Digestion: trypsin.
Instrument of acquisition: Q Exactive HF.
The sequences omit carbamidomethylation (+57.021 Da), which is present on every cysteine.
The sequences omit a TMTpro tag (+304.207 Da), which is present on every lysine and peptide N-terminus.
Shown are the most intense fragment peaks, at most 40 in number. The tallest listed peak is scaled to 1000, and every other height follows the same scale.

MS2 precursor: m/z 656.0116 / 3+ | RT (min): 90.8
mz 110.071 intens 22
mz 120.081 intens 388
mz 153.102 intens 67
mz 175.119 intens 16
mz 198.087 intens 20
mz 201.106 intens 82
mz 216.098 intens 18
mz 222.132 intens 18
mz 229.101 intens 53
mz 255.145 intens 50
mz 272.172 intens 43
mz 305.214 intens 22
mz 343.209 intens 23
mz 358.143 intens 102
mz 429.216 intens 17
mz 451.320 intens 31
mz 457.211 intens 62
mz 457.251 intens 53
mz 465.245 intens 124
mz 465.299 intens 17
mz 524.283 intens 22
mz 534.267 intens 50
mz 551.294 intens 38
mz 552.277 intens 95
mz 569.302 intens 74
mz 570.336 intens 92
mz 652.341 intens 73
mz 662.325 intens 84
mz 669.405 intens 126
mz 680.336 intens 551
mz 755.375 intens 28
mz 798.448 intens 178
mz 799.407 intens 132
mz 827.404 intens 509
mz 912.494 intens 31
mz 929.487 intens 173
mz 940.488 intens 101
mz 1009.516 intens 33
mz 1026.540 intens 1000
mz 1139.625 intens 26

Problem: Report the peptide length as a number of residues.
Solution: The peptide has 14 residues.

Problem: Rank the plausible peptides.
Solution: CSQFIPMEVINAPR
Chance of being right: 99%

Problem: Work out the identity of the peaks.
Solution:
175.12,y1
272.17,y2
343.21,y3
457.25,y4
570.34,y5
669.41,y6
798.45,y7
929.49,y8
1026.54,y9
1139.63,y10
465.25,b1
552.28,b2
680.34,b3
827.40,b4
940.49,b5
255.15,y2-17
1009.52,y9-17
534.27,b2-18
662.33,b3-18
524.28,a2
652.34,a3
799.41,a4
912.49,a5
198.09,internal-SQ-18
201.11,internal-PM-28
216.10,internal-SQ
229.10,internal-PM
358.14,internal-PME
457.21,internal-PMEV
120.08,immonium F
305.21,whole tag